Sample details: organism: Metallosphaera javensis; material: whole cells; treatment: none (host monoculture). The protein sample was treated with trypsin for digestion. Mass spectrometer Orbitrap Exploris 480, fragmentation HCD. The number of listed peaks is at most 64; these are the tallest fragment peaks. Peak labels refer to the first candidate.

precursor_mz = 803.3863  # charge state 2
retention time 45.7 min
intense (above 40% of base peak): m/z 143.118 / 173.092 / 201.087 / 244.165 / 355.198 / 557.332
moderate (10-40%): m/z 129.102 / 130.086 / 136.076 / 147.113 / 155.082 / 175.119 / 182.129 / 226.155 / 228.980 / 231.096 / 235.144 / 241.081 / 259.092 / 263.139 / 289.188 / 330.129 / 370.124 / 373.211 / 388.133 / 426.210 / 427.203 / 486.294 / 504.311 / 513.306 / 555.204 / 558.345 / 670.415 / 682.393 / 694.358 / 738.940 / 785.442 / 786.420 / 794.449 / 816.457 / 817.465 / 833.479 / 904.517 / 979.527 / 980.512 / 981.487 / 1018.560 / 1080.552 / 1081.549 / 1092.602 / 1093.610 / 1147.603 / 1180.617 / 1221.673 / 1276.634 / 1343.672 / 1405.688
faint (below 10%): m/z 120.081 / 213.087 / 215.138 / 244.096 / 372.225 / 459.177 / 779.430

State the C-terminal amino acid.
K = lysine.

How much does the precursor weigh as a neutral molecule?
1604.758 Da; that is (m/z − 1.00728) times 2.

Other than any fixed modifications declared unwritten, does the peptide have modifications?
Nope.

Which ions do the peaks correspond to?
{"y1": 147.113, "y2": 244.165, "y3": 373.211, "y4": 486.294, "y5": 557.332, "y6": 670.415, "y7": 833.479, "y8": 904.517, "y9": 1018.560, "y10": 1147.603, "y11": 1276.634, "y12": 1405.688, "b2": 201.087, "b3": 330.129, "b4": 459.177, "y1-18": 129.102, "y1-17": 130.086, "y2-18": 226.155, "y3-18": 355.198, "y7-17": 816.457, "a2": 173.092, "int EE-28": 231.096, "int EE-18": 241.081, "int EE": 259.092, "Imm-Y": 136.076}

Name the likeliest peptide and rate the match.
1. AEEEENAYIALEPK, confident, 99%

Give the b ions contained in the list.
b2, b3 and b4.

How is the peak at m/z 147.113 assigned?
The annotation at m/z 147.113 is y1, which stands for the last residue (K), charge 1+.

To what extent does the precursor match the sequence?
By calculation the m/z is 803.3858, which means an error of +0.7 ppm.